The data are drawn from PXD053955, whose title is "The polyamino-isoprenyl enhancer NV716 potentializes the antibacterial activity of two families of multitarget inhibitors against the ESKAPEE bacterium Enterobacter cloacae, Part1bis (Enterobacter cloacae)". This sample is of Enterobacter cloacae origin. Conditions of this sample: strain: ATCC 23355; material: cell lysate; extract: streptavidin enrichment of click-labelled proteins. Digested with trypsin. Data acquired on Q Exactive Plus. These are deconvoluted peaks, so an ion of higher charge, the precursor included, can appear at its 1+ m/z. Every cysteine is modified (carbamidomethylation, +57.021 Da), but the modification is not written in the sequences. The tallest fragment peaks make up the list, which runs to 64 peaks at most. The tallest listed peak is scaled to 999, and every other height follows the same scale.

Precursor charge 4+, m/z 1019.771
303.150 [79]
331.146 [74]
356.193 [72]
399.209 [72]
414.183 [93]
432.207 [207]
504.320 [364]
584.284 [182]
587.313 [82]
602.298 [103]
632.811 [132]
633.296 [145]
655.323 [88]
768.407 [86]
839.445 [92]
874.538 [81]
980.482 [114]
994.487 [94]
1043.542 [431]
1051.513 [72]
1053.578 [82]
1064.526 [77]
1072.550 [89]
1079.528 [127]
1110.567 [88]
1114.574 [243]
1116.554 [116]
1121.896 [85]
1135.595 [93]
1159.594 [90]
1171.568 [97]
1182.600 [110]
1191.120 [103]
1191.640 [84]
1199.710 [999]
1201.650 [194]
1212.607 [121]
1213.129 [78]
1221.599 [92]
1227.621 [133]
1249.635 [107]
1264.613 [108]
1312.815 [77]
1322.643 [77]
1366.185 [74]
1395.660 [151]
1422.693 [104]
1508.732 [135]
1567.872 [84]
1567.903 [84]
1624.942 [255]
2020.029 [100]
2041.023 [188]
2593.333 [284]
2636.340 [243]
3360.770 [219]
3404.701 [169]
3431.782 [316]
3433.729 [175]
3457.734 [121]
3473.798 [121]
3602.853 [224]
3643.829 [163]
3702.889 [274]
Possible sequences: no reliable match
Neutral mass: 4075.055 Da